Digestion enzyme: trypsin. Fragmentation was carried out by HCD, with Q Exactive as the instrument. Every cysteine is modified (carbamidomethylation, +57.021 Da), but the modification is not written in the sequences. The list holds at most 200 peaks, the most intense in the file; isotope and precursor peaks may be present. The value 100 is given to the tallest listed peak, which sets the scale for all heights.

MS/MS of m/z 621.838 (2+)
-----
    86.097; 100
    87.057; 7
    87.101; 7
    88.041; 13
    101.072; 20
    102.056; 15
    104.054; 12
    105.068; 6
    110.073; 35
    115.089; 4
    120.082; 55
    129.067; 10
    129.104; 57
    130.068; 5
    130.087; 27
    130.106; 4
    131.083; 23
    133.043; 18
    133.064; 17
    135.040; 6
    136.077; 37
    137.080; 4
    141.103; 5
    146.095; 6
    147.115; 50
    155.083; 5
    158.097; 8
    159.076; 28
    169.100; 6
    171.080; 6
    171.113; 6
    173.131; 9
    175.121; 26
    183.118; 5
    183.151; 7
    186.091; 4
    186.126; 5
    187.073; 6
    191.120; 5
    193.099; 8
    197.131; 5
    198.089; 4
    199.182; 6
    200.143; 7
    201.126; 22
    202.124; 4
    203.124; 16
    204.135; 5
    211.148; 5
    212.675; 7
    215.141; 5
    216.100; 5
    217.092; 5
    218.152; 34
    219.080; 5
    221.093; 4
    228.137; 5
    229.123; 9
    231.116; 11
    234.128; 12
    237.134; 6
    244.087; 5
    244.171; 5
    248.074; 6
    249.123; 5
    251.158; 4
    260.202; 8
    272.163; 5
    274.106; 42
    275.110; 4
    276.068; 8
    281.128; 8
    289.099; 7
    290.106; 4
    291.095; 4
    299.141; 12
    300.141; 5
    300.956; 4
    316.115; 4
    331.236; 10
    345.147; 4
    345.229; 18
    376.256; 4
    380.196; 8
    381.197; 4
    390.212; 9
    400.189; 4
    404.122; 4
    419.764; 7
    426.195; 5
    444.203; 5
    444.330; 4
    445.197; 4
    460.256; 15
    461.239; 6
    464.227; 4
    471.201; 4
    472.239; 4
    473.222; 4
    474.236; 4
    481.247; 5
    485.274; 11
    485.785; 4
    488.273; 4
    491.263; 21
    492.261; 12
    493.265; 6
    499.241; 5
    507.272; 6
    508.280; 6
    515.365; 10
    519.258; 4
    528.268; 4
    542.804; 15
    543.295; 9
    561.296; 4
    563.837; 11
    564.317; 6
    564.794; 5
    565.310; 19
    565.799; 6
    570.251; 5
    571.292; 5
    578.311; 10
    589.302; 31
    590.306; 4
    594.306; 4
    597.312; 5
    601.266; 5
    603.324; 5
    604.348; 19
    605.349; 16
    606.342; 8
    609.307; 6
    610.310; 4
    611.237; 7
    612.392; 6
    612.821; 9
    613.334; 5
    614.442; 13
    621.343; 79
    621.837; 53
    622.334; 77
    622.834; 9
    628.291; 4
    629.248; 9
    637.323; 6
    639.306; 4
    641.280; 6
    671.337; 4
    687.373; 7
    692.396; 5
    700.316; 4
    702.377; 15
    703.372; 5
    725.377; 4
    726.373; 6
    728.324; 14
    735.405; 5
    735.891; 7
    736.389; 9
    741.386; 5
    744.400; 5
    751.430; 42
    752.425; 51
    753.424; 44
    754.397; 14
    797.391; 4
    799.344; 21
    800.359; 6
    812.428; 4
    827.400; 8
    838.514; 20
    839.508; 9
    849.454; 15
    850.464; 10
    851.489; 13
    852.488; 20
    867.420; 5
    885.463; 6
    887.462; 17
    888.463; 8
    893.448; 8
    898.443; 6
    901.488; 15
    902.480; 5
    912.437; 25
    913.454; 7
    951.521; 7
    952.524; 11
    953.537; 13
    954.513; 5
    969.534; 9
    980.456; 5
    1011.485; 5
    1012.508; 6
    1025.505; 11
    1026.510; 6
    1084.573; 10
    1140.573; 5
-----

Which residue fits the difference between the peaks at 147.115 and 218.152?
Measured gap 71.037 versus residue mass 71.037: a match to alanine (A).

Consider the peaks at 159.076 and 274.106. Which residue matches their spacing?
A gap of 115.030 fits aspartate (D), residue mass 115.027.

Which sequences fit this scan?
SADMSHVALLAK (0.99)

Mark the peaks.
y1 147.12, y2 218.15, y3 331.24, y5 515.37, y8 838.51, y8++ 419.76, y9++ 485.27, y10 1084.57, y10++ 542.80, y11++ 578.31, b2 159.08, b3 274.11, b6 629.25, b8 799.34, b9 912.44, b10 1025.51, y1-H2O 129.10, y1-NH3 130.09, y2-NH3 201.13, y9-NH3 952.52, b6-H2O 611.24, a2 131.08, p-H2O++ 612.82, p++ 621.84, imm. L/I 86.10, imm. D 88.04, imm. M 104.05, imm. H 110.07, imm. L/I M+1 87.10, y1-H2O M+1 130.11, b3 M+1 275.11, p++ M+1 622.33, p++ M+2 622.83, b10 M+1 1026.51

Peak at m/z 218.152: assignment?
The peak at m/z 218.152 is assigned to y2, which represents the last 2 residues (AK), charge 1+.